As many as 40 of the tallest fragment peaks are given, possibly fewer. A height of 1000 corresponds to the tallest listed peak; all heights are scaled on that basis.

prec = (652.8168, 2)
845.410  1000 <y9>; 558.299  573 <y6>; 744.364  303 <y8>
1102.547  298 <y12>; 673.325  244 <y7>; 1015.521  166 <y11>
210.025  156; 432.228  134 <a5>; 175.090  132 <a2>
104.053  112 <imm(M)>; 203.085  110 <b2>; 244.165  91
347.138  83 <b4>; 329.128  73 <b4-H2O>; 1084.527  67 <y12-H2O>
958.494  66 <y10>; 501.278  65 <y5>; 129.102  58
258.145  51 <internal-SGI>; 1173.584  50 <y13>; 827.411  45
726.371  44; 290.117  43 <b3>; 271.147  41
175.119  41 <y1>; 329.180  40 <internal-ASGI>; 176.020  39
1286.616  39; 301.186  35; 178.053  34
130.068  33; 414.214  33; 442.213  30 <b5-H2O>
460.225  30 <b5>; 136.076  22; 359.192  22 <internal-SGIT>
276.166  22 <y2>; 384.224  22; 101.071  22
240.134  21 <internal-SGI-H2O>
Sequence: MASGITADGPGATR (firm, 99%)
Mods: none
Monoisotopic mass: 1303.6190 Da
Precursor error: -0.0 ppm
Intensity explained: 84%
Bonds covered: 11 of 13
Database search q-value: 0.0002
Measured neutral mass: 1303.619 Da
Order not fixed by the main ion series: P10-A12

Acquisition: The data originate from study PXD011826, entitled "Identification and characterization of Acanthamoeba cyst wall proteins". The sample material stems from Acanthamoeba castellanii str. Neff. Proteomic identification of cyst wall proteins of Acanthamoeba castellanii from purified mature cyst walls. Biological replicates were digested in solution or in gel with trypsin or chymotrypsin and analysed by LC-MS/MS to identify lectin families. The protease used was trypsin.